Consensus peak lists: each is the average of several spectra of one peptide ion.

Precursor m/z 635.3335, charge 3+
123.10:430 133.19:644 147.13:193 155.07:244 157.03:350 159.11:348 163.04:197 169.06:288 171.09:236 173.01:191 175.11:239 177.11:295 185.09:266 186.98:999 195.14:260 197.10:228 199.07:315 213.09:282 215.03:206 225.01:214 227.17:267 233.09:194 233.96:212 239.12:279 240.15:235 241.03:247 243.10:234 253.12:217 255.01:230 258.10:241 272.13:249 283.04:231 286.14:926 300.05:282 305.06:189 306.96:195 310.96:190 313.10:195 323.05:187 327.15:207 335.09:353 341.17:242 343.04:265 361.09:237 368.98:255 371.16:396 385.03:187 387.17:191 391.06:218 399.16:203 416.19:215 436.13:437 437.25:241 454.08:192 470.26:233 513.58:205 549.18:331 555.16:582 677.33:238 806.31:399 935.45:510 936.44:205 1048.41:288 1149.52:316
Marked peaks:
| m/z | ion |
|---|---|
| 147.13 | y1 |
| 233.96 | y2 |
| 335.09 | y3 |
| 436.13 | y4 |
| 549.18 | y5 |
| 677.33 | y6 |
| 806.31 | y7 |
| 935.45 | y8 |
| 1048.41 | y9 |
| 1149.52 | y10 |
| 186.98 | b2 |
| 286.14 | b3 |
| 385.03 | b4 |
| 169.06 | b2-H2O |
| 159.11 | a2 |
| 258.10 | a3 |
| 936.44 | y8 isotope |
Possible identities:
  DAVVGELATLEEQLTTSK 99%
Formula: C81H138N20O32
Calculated mass: 1902.9786 Da
Explained intensity: 35%
Order not fixed by the main ion series: D1-A2, G5-A8

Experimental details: organism=Zea mays. Precursor fragmentation: HCD. Fragments were measured at unit resolution, so match them within 0.5 m/z.